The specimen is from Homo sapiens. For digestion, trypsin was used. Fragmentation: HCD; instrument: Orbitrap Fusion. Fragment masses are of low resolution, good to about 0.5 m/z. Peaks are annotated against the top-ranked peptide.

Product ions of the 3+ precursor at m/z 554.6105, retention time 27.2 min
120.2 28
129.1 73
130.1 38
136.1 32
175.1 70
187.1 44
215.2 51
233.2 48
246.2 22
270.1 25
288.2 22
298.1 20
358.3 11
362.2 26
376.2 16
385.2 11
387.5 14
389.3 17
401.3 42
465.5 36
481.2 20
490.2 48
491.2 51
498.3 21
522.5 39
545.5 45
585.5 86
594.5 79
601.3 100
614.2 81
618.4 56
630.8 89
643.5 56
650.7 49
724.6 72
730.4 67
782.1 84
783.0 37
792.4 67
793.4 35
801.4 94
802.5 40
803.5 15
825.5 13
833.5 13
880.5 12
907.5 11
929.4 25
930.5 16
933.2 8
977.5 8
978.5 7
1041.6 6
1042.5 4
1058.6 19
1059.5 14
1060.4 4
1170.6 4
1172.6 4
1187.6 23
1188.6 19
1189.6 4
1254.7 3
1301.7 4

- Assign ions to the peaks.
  [(175.1, "y1 +R"), (401.3, "y3 +PE"), (643.5, "y5 +QN"), (730.4, "y6 +S"), (801.4, "y7 +A"), (929.4, "y8 +K"), (465.5, "y8^2"), (1058.6, "y9 +E"), (1187.6, "y10 +E"), (594.5, "y10^2"), (650.7, "y11^2 +I"), (724.6, "y12^2 +F"), (782.1, "y13^2 +D"), (215.2, "b2 +VD"), (362.2, "b3 +F"), (498.3, "y4-NH3"), (1041.6, "y9-NH3"), (1170.6, "y10-NH3"), (187.1, "a2"), (833.5, "a7"), (120.2, "immonium F"), (802.5, "y7 13C"), (930.5, "y8 13C"), (1042.5, "y9-NH3 13C"), (1059.5, "y9 13C"), (1188.6, "y10 13C")]

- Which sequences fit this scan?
  VDFIEEKASQNPER, probability 99%

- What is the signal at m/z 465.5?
  m/z 465.5 corresponds to y8^2, i.e. the last 8 residues (KASQNPER), charge 2+.

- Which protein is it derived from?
  Large ribosomal subunit protein mL39 (MRPL39, Q9NYK5), residues 237 to 250.

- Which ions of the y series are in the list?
  y1, y3, y5, y6, y7, y8, y9, y10, y11, y12 and y13.